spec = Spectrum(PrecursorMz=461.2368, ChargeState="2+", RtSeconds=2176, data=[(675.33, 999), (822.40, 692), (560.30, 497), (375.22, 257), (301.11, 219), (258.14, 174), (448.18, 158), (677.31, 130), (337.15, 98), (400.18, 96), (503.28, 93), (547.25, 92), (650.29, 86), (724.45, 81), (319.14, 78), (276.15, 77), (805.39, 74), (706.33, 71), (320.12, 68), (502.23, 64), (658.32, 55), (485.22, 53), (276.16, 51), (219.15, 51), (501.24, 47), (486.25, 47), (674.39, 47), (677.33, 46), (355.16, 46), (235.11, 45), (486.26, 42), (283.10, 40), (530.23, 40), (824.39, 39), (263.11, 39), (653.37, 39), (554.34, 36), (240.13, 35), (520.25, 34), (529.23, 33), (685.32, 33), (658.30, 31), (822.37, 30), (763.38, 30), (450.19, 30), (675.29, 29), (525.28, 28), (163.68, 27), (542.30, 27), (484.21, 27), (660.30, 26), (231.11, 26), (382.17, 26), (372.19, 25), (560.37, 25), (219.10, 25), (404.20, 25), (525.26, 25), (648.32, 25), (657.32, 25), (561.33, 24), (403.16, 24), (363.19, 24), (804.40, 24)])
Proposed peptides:
1. VFDGQVEK, very high
Mods: none | Molecular formula: C41H64N10O14 | Mass error: -1.4 ppm | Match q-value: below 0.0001 | Source protein: Threonine dehydratase, mitochondrial (SPBC1677.03c, O94634) | Species: Schizosaccharomyces pombe | Stretches of unproven order: E7-K8
Marked peaks:
ion	m/z
a2	219.15
y2-H2O	258.14
y2	276.15
internal FDG	320.12
y3	375.22
internal DGQV	400.18
internal FDGQ	448.18
y4-NH3	486.25
y4	503.28
b5-NH3	530.23
y5-H2O	542.30
b5	547.25
y5	560.30
y6-H2O	657.32
y6-NH3	658.30
y6	675.33
y7-H2O	804.40
y7	822.40

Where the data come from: Species: Schizosaccharomyces pombe 927. The sample: material: mitochondria; extract: anti-cMyc immunoprecipitate. Protease: trypsin. The instrument in this experiment was timsTOF Pro.